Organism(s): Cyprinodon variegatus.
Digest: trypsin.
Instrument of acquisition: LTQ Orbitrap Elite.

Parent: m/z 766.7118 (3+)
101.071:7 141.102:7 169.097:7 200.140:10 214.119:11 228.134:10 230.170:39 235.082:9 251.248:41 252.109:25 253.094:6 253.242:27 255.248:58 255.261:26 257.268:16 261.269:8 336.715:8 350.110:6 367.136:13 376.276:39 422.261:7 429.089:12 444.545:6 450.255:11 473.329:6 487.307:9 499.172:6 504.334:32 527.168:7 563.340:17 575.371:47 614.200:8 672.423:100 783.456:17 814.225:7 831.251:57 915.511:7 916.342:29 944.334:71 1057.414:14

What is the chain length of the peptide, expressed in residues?
18 residues long.

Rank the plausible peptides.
{"NHDC[+57.0215]SC[+57.0215]GLIVNLDQPAQK[+229.1629]": "high"}

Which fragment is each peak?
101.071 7 Q immonium
141.102 7 internal PA-28
169.097 7 internal PA
200.140 10 internal NL-28
214.119 11 internal VN
228.134 10 internal NL
230.170 39 whole tag
235.082 9 b2-17
251.248 41 unassigned
252.109 25 b2
253.094 6 internal HD
253.242 27 unassigned
255.248 58 unassigned
255.261 26 unassigned
257.268 16 unassigned
261.269 8 unassigned
336.715 8 y4^2
350.110 6 b3-17
367.136 13 b3
376.276 39 y1
422.261 7 unassigned
429.089 12 unassigned
444.545 6 unassigned
450.255 11 unassigned
473.329 6 unassigned
487.307 9 y2-17
499.172 6 a4
504.334 32 y2
527.168 7 b4
563.340 17 unassigned
575.371 47 y3
614.200 8 b5
672.423 100 y4
783.456 17 y5-17
814.225 7 b7-17
831.251 57 b7
915.511 7 y6
916.342 29 a8
944.334 71 b8
1057.414 14 b9

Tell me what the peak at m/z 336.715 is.
What appears at m/z 336.715 is y4^2, namely the last 4 residues (PAQK), charge 2+.

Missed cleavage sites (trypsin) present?
No, none.